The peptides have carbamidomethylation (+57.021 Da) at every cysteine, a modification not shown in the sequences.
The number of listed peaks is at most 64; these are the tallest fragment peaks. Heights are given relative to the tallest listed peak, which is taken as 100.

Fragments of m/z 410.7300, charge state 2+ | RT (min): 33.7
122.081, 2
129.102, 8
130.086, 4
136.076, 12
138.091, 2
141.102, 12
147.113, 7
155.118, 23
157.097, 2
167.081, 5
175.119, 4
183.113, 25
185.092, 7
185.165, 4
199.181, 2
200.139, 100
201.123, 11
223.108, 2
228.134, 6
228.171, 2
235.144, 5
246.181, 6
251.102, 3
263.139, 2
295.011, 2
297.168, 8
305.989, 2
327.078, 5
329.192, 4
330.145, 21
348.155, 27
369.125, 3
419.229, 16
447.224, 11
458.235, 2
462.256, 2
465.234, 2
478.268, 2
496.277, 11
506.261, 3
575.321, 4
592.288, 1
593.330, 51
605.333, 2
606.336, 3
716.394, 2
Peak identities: 147.113 is y(1) | 246.181 is y(2) | 496.277 is y(4) | 593.330 is y(5) | 297.168 is y(5)++ | 228.134 is b(2) | 129.102 is y(1)-H2O | 130.086 is y(1)-NH3 | 228.171 is y(2)-H2O | 478.268 is y(4)-H2O | 575.321 is y(5)-H2O | 200.139 is a(2) | 157.097 is internal PS-CO | 167.081 is internal PS-H2O | 185.092 is internal PS | 223.108 is internal SY-CO | 235.144 is internal YV-CO | 251.102 is internal SY | 263.139 is internal YV | 330.145 is internal PSY-H2O | 348.155 is internal PSY | 447.224 is internal PSYV | 136.076 is imm. Y
Interpretation: NIPSYVK
Posterior probability: 0.90
Mods: none | Chemical formula: C38H61N9O11 | Mass error: -4.4 ppm | Matched intensity: 70% | Backbone bonds with an ion: 4 of 6 | From protein: Alpha-1,6-mannosylglycoprotein 6-beta-N-acetylglucosaminyltransferase A (MGAT5, Q09328) | Location: 486-492

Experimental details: The sample was obtained from Homo sapiens. The protein sample was treated with trypsin for digestion. For these spectra the fragmentation method was HCD.